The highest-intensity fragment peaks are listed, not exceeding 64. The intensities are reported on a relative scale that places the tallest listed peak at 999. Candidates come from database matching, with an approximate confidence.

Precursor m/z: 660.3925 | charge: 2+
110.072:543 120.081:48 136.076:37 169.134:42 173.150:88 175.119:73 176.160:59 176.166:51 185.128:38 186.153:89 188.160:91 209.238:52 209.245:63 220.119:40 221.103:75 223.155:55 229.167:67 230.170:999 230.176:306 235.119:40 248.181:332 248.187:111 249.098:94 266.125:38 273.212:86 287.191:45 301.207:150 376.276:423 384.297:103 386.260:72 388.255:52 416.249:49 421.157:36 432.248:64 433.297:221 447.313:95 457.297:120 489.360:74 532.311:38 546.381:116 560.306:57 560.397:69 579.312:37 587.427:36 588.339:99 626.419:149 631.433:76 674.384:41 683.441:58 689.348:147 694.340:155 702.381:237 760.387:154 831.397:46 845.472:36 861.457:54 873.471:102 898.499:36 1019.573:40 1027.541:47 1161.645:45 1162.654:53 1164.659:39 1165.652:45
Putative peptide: (tmt)-AMQEALAK(tmt) (confidence 99%)
Elemental formula: C52[13C]8H104N12[15N]2O16S | Calculated mass: 1318.7685 Da | Precursor error: +1.5 ppm | Explained intensity: 36% | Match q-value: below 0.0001 | Neutral mass: 1318.770 Da | Order taken from the database: none
Interpreted peaks:
- 230.170: intact tag
- 273.212: a1
- 301.207: b1
- 376.276: y1
- 432.248: b2
- 447.313: y2
- 532.311: a3
- 560.306: b3
- 560.397: y3
- 631.433: y4
- 689.348: b4
- 760.387: b5
- 845.472: a6
- 873.471: b6
- 1019.573: y7

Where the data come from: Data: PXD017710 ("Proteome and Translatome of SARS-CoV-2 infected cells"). Organism: Homo sapiens. Experimental condition: run type: fraction series; material: cells; fraction: 6. The protease used was trypsin. Mass spectrometer Q Exactive HF, fragmentation HCD.